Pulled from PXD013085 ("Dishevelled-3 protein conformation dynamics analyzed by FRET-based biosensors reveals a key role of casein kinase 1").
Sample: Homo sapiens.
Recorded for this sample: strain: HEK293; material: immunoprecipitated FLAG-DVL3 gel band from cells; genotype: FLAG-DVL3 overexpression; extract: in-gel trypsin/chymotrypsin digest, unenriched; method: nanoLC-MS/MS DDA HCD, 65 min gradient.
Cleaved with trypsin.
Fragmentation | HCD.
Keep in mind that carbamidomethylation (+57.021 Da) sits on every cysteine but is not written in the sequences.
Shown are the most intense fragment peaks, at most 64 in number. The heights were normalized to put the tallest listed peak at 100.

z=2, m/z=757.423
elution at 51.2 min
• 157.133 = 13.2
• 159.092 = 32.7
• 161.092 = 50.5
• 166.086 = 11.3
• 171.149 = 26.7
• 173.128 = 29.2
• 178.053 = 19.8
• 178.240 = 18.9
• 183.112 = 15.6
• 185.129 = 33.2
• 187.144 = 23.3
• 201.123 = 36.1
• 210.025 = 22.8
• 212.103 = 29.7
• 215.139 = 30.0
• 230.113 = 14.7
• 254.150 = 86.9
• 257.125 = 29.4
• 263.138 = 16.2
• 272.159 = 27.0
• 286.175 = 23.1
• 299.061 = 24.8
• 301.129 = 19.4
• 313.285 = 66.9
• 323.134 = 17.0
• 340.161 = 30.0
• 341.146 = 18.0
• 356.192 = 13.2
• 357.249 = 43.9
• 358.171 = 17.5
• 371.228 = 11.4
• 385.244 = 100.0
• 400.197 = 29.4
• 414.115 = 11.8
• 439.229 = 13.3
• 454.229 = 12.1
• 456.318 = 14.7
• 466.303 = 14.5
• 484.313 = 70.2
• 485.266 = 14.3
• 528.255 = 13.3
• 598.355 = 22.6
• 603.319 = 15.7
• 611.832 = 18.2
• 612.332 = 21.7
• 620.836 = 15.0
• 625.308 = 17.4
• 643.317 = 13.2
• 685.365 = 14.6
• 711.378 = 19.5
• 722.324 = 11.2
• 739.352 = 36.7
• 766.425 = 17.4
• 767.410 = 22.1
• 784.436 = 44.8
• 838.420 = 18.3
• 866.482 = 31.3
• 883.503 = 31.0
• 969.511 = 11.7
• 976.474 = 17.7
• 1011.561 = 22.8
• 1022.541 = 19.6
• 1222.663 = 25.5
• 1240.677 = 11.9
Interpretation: VTALVNWVQQTLAA [99%]
Modified residues: none; Monoisotopic mass: 1512.8300 Da; Share of listed intensity explained: 67%; Bonds covered: 10 of 13; From protein: Chymotrypsinogen A (P00766); Residues: 231-244; Neutral mass: 1512.831 Da; Termini: one end was not made by the enzyme; Residues whose order the peaks leave open: V1-T2, Q10-T11
Marked peaks:
157.133 internal AL-CO
159.092 imm(W)
161.092 y2
173.128 a2
183.112 b2-H2O
185.129 internal AL
187.144 internal TL-CO
201.123 b2
212.103 internal QT-H2O
215.139 internal TL
230.113 internal QT
254.150 b3-H2O
257.125 internal QQ
272.159 b3
286.175 internal TAL
301.129 internal NW
340.161 internal QQT-H2O
356.192 internal VQQ
357.249 a4
358.171 internal QQT
385.244 b4
400.197 internal VNW
456.318 a5
466.303 b5-H2O
484.313 b5
485.266 y5-H2O
528.255 internal NWVQ
598.355 b6
766.425 b7-H2O
767.410 b7-NH3
784.436 b7
866.482 b8-NH3
883.503 b8
1011.561 b9
1222.663 b11-H2O
1240.677 b11